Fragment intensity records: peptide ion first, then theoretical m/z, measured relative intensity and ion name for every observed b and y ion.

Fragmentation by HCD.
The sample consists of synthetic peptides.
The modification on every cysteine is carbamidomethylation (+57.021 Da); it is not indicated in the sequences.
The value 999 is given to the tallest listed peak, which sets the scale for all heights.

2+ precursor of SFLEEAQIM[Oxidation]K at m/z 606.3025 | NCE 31
147.113	312	y1
235.108	999	b2
294.148	298	y2
348.192	222	b3
407.232	220	y3
432.710	27	y7^2+
477.234	73	b4
489.252	143	y8^2+
535.291	154	y4
735.371	553	y6
864.413	666	y7
977.497	587	y8

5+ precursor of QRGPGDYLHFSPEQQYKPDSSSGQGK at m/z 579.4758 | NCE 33
147.113	79	y1
195.111	19	y4^2+
204.134	168	y2
238.627	56	y5^2+
248.635	11	b5^2+
282.143	27	y6^2+
285.167	27	b2
306.148	21	b6^2+
332.193	45	y3
342.188	20	b3
385.188	12	y11^3+
389.214	243	y4
391.193	37	b10^3+
420.204	88	b11^3+
431.699	82	y9^2+
444.222	21	b8^2+
452.555	26	b12^3+
476.246	393	y5
495.569	22	b13^3+
495.746	78	y10^2+
512.752	331	b9^2+
563.278	135	y6
577.278	113	y11^2+
586.286	231	b10^2+
611.290	140	b6
629.802	999	b11^2+
641.307	101	y12^2+
650.310	124	y7
678.328	61	b12^2+
705.336	57	y13^2+
742.849	289	b13^2+
765.337	55	y8
774.353	59	b7
806.879	74	b14^2+
861.900	24	y16^2+
862.390	553	y9
870.402	62	y24^3+
870.908	42	b15^2+
887.437	196	b8
897.413	64	b24^3+
952.440	55	b16^2+
990.485	49	y10
1024.496	41	b9
1153.548	18	y11
1171.564	22	b10
1258.596	32	b11

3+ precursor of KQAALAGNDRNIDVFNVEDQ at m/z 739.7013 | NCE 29
147.076	850	y1
257.161	48	b2
262.103	973	y2
328.198	70	b3
391.146	199	y3
399.235	67	b4
490.214	93	y4
512.319	87	b5
570.299	67	b11^2+
583.356	81	b6
604.257	36	y5
626.841	100	b12^2+
684.355	742	b13^2+
733.889	901	b14^2+
751.326	39	y6
807.423	539	b15^2+
864.445	999	b16^2+
869.448	43	b9
913.979	408	b17^2+
978.500	370	b18^2+
1036.014	278	b19^2+

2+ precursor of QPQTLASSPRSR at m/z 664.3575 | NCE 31
175.119	552	y1
226.119	208	b2
551.802	330	y10^2+
577.302	999	b11^2+
600.328	672	y11^2+
689.369	314	y6
760.406	598	y7
873.490	308	y8
1102.596	247	y10
1153.596	269	b11

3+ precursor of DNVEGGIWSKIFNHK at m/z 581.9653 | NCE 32
147.113	164	y1
230.077	999	b2
284.172	107	y2
329.146	127	b3
398.215	94	y3
530.290	136	y8^2+
545.283	136	y4
615.343	79	y10^2+
643.854	883	y11^2+
658.367	162	y5
708.375	795	y12^2+
757.909	347	y13^2+
786.462	33	y6
873.494	259	y7
1059.573	190	y8

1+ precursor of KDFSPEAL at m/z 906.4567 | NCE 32
132.102	59	y1
244.129	288	b2
332.182	91	y3
391.198	128	b3
429.234	999	y4
478.230	553	b4
516.266	227	y5
704.325	239	b6
775.362	318	b7

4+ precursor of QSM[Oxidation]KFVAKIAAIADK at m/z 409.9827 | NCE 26
147.113	427	y1
167.092	41	y3^2+
216.098	18	b2
223.634	103	y4^2+
246.118	9	b4^2+
259.153	23	y5^2+
262.140	340	y2
319.652	12	b5^2+
333.177	999	y3
351.213	47	y7^2+
363.133	23	b3
397.890	15	b11^3+
415.261	92	y8^2+
425.599	34	y12^3+
446.261	343	y4
450.779	283	y9^2+
474.611	54	y13^3+
500.314	250	y10^2+
503.622	181	y14^3+
517.298	324	y5
588.335	489	y6
596.331	47	b11^2+
637.895	37	y12^2+
701.419	293	y7
808.402	50	b7
829.514	55	y8
900.551	23	y9

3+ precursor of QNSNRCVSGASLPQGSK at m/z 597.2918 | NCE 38
147.113	68	y1
234.145	58	y2
243.109	24	b2
258.642	41	y5^2+
291.166	257	y3
300.646	29	b5^2+
380.661	21	b6^2+
419.225	60	y4
430.196	21	b7^2+
516.278	999	y5
600.285	45	b5
629.362	68	y6
716.394	118	y7
730.867	14	y14^2+
760.315	26	b6
774.383	56	y15^2+
787.431	41	y8
831.405	39	y16^2+
844.452	97	y9
859.384	9	b7
931.484	105	y10
946.416	8	b8
1003.437	9	b9
1161.507	7	b11

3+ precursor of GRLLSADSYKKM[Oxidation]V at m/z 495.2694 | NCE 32
118.086	116	y1
214.130	96	b2
261.159	43	y4^2+
264.169	105	b5^2+
265.122	165	y2
299.687	59	b6^2+
327.214	161	b3
342.691	129	y5^2+
357.201	92	b7^2+
386.207	686	y6^2+
393.217	268	y3
400.717	45	b8^2+
440.298	462	b4
443.721	150	y7^2+
479.239	47	y8^2+
521.312	336	y4
522.755	53	y9^2+
527.330	605	b5
579.297	25	y10^2+
598.367	516	b6
610.343	414	b11^2+
635.839	40	y11^2+
683.861	86	b12^2+
684.375	230	y5
713.394	999	b7
771.407	159	y6
800.426	218	b8
886.434	100	y7
957.471	22	y8
963.489	132	b9
1044.503	20	y9
1091.584	94	b10